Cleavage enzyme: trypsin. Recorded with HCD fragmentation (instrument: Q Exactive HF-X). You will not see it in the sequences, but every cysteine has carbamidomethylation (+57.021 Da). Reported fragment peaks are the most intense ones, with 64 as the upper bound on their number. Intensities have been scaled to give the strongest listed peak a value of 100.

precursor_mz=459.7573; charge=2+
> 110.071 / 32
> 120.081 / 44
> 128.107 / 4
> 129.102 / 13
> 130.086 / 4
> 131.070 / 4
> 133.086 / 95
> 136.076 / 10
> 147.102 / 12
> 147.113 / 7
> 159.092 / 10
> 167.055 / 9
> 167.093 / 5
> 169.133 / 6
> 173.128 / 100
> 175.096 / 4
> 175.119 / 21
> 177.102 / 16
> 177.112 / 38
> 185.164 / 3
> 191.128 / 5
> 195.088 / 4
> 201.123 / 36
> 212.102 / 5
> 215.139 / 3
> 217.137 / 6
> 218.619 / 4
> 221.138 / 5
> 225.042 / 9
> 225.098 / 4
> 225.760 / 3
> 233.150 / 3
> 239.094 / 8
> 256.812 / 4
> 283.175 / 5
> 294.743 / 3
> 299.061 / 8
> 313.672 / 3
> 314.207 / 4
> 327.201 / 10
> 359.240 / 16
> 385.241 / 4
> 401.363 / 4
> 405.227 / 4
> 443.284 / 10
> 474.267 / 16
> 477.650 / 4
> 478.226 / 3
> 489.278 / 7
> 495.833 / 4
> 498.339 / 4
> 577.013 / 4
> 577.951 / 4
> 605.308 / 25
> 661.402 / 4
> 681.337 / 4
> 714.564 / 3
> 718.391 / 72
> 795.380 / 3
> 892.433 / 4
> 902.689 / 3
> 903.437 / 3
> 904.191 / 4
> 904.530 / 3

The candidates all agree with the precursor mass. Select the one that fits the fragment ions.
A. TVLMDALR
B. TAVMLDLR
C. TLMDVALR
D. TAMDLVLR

The answer is TVLMDALR, option A. Looking at matched b and y ions, we get 7 for A, 1 for B, 3 for C and 1 for D.

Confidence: near certain
Matched peaks:
175.12,y1 +R
359.24,y3 +AL
474.27,y4 +D
605.31,y5 +M
718.39,y6 +L
201.12,b2 +TV
314.21,b3 +L
173.13,a2